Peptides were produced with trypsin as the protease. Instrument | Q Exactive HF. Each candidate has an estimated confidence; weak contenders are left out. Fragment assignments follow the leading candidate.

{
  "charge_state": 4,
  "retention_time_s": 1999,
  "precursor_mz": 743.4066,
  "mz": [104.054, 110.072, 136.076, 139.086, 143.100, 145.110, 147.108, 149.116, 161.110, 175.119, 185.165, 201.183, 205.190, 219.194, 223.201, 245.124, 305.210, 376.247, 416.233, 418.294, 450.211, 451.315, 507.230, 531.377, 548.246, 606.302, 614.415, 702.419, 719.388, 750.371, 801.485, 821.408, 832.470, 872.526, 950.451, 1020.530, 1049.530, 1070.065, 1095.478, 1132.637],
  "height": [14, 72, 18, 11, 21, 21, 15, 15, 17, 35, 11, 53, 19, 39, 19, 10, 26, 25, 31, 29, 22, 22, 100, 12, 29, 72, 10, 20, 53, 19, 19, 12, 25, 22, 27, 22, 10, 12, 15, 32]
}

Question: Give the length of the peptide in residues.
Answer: 23 amino acid residues.

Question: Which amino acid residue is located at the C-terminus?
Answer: R = arginine.

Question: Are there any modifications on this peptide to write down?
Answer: Yes, this peptide has an iTRAQ 8-plex tag on the N-terminus and an iTRAQ 8-plex tag on K9.

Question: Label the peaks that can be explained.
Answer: 175.119 = y1 +R | 450.211 = y4 +GMS | 507.230 = y5 +G | 606.302 = y6 +V | 719.388 = y7 +L | 832.470 = y8 +L | 376.247 = b1 +(itraq8)-A | 750.371 = b4 +MQD | 821.408 = b5 +A | 950.451 = b6 +E | 1049.530 = b7 +V | 1020.530 = b14 2+ | 1070.065 = b15 2+ +V | 245.124 = y2-NH3 | 104.054 = imm M | 305.210 = whole tag

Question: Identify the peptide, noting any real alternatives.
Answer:
1. (itraq8)-AMQDAEVSK(itraq8)GDIGEVLLVGGMSR, 90%

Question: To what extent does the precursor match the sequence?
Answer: +6.6 ppm, based on a calculated m/z of 743.4017.

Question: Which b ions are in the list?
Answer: b1, b4, b5, b6, b7, b14 and b15.

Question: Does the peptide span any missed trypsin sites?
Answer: The enzyme failed to cut after K9, giving a count of 1.